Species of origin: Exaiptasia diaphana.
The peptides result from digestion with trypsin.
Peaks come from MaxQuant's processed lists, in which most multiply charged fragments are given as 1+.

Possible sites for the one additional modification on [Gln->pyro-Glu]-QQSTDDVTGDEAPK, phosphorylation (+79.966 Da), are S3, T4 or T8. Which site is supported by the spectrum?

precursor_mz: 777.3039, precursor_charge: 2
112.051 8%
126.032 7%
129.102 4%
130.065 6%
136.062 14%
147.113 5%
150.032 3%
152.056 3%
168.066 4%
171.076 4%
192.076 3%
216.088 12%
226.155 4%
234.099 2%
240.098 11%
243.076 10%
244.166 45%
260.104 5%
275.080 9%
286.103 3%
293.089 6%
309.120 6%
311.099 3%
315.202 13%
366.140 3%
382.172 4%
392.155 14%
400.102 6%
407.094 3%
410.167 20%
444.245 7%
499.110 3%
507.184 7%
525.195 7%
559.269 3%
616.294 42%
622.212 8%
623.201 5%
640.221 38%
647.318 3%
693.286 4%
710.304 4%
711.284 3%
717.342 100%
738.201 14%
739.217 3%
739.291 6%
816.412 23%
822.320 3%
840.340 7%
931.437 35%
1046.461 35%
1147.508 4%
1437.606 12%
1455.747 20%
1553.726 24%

What is seen for b3 at 407.094 and y11 at 1147.508 fits S3 and does not fit T4. y7 at 717.342, y9 at 931.437 and y10 at 1046.461: consistent with S3, not with T8. The site of modification is S3; the peptide is [Gln->pyro-Glu]-QQS[Phospho]TDDVTGDEAPK.

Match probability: 99%
Peak identities: [(129.102, "y1-H2O"), (147.113, "y1"), (226.155, "y2-H2O"), (240.098, "b2"), (244.166, "y2"), (309.120, "b3-H3PO4"), (315.202, "y3"), (407.094, "b3"), (410.167, "b4-H3PO4"), (444.245, "y4"), (499.110, "S[Phospho]TDD internal"), (525.195, "b5-H3PO4"), (559.269, "y5"), (616.294, "y6"), (640.221, "b6-H3PO4"), (717.342, "y7"), (738.201, "b6"), (739.217, "b6 13C"), (739.291, "b7-H3PO4"), (816.412, "y8"), (840.340, "b8-H3PO4"), (931.437, "y9"), (1046.461, "y10"), (1147.508, "y11")]